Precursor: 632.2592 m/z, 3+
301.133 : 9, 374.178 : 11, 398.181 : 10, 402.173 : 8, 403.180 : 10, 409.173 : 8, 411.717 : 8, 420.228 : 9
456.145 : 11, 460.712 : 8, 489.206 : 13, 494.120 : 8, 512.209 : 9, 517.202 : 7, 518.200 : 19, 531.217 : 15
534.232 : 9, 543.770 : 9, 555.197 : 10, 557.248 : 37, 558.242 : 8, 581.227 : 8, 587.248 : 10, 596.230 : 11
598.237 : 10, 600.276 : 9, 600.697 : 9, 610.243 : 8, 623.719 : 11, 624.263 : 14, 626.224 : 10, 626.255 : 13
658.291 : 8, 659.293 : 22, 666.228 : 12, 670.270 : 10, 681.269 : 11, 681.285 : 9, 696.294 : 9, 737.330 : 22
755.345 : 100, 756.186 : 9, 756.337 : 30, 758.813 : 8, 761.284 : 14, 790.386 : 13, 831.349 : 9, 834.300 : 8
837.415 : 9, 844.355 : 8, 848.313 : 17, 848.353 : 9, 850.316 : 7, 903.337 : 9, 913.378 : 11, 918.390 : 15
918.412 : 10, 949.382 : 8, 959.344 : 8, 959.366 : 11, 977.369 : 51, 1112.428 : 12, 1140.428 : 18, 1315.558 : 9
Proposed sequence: DTYHPM(+15.99)SEYPTYHTH
Chance of being right: 85%
Not ruled out: DTYHP(+15.99)MSEYPTYHTH [10%]
The peaks do not settle the modification site.
Modified residues: oxidation on M6
Monoisotopic mass: 1893.7628 Da
Explained intensity: 43%
Bonds covered: 7 of 14
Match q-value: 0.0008
Protein match: Mucin-1 (MUC1, P15941)
Residues: 1201-1215
Specificity: one end was not made by the enzyme
Residues the ladder does not order: D1-H4, P5-M6, Y12-H15
Matched peaks (top candidate): 398.181 = int YHP, 402.173 = int TYH, 489.206 = a4+, 517.202 = b4+, 557.248 = y4+, 600.276 = int PTYHT, 610.243 = b10-H2O++, 626.255 = precursor-H2O+++, 658.291 = y5+, 737.330 = y6-H2O+, 755.345 = y6+, 761.284 = b6+, 848.313 = b7+, 918.412 = y7+, 959.366 = b8-H2O+, 977.369 = b8+, 1112.428 = a9+, 1140.428 = b9+

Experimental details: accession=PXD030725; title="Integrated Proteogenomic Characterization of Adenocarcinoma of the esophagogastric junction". Material from Homo sapiens was analysed. Sample details: material: esophagogastric junction tissue. Digestion enzyme: trypsin. The peptides were measured on autoflex.